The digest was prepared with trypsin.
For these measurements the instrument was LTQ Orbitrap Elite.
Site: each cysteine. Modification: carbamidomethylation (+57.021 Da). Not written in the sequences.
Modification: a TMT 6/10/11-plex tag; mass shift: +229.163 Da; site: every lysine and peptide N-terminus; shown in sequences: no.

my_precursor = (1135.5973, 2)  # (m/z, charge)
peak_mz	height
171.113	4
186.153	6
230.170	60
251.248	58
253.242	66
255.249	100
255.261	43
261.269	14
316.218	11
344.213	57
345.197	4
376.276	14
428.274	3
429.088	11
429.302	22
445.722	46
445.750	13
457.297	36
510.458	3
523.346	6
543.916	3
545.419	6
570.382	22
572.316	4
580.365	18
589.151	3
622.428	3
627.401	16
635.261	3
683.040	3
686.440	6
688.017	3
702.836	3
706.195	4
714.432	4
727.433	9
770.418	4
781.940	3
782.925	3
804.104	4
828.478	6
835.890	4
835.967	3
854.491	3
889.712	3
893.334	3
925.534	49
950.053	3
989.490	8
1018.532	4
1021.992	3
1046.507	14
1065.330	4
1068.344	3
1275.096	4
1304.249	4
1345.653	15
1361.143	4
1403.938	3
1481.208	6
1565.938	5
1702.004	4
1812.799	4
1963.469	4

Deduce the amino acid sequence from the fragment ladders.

The precursor sits at m/z 1135.5973 with charge 2+, so the neutral mass is 2269.180 Da.

y series, C-terminal end first, starting from the mass of water plus a proton (19.018):
y1 376.276: +357.258 = K(+229.16)
y2 523.346: +147.070 = F
y3 580.365: +57.019 = G
y4 727.433: +147.068 = F
y5 828.478: +101.045 = T
y6 925.534: +97.056 = P
The whole peptide (MH+) lies 1344.65 above the last y ion, matching unidentified residues

The b-ion series, read from the N-terminus, with a start of 1.007 (one proton):
b1 344.213: +343.206 = N with the terminal +229.16
b2 457.297: +113.084 = L/I
b3 570.382: +113.085 = L/I
b4 627.401: +57.019 = G
b5 714.432: +87.031 = S
b7 989.490: +275.058 = a gap consistent with C(+57.02) + D
b8 1046.507: +57.017 = G
b ion 1345.653: +299.146 = a gap consistent with L/I + W

Together the steps give NLLGS{275.058}G{299.146}PTFGFK, with each open stretch written as its mass. Read L as L or I.

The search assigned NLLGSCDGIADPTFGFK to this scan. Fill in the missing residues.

275.058: C[Carbamidomethyl]D, 275.058 by calculation
299.146: IAD, 299.148 by calculation
The peptide's calculated mass is 2269.182 Da.

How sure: 0.99
Fragment assignments: 230.17 (whole tag), 344.21 (b1), 925.53 (y6), 457.30 (b2), 429.30 (a2), 570.38 (b3), 580.37 (y3), 627.40 (b4), 1345.65 (b11), 376.28 (y1), 1046.51 (b8), 316.22 (a1), 727.43 (y4), 989.49 (b7), 828.48 (y5), 686.44 (a5), 523.35 (y2), 714.43 (b5)